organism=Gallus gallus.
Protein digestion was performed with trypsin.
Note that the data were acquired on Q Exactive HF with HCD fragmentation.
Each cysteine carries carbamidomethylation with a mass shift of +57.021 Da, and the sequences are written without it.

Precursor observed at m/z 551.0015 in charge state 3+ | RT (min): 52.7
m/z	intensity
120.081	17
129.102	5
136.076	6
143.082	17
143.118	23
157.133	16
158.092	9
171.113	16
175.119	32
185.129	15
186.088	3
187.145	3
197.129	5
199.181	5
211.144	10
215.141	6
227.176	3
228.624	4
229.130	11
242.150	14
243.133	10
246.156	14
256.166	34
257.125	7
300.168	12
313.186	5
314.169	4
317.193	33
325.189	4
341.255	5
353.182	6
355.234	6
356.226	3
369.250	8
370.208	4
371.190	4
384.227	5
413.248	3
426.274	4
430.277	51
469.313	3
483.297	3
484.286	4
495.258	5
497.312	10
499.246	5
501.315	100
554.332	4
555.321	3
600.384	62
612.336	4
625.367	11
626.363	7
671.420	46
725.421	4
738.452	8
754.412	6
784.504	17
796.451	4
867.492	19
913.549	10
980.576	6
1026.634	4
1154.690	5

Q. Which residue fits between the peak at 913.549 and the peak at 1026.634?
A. Spacing 113.085 -> leucine or isoleucine (L/I), residue mass 113.084.

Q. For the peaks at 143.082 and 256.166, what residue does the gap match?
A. Spacing 113.084 -> leucine or isoleucine (L/I), residue mass 113.084.

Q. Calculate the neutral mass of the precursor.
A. 1649.983 Da, found by subtracting 1.00728 from the m/z and multiplying the difference by 3.

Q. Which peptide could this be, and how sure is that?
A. AALLQGALELAVAIAAR (confidence 0.99)

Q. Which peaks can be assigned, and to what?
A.
b2 143.082
internal-AV-CO 143.118
internal-AL-CO 157.133
y1-NH3 158.092
internal-AV 171.113
y1 175.119
internal-AL 185.129
internal-QG 186.088
internal-LL-CO 199.181
internal-LE-CO 215.141
internal-LL 227.176
y2-NH3 229.130
internal-LQ 242.150
internal-LE 243.133
y2 246.156
b3 256.166
internal-QGA 257.125
y3-NH3 300.168
internal-ALE 314.169
y3 317.193
a4 341.255
internal-LLQ 355.234
b4 369.250
internal-LQGA 370.208
internal-GALE 371.190
y4-NH3 413.248
internal-ALLQ 426.274
y4 430.277
a5 469.313
y5-NH3 484.286
b5 497.312
y5 501.315
b6 554.332
y6 600.384
b7 625.367
y7 671.420
b8 738.452
y8 784.504
b9 867.492
y9 913.549
b10 980.576
y10 1026.634
y12 1154.690

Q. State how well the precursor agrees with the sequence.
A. Against the calculated m/z of 551.0016, the error is -0.1 ppm.

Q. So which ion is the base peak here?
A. Peak at m/z 501.315, assigned y5: the last 5 residues (AIAAR), charge 1+.

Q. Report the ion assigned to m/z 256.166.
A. You are looking at b3 at m/z 256.166, which corresponds to the first 3 residues (AAL), charge 1+.

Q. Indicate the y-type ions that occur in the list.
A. y1, y2, y3, y4, y5, y6, y7, y8, y9, y10 and y12.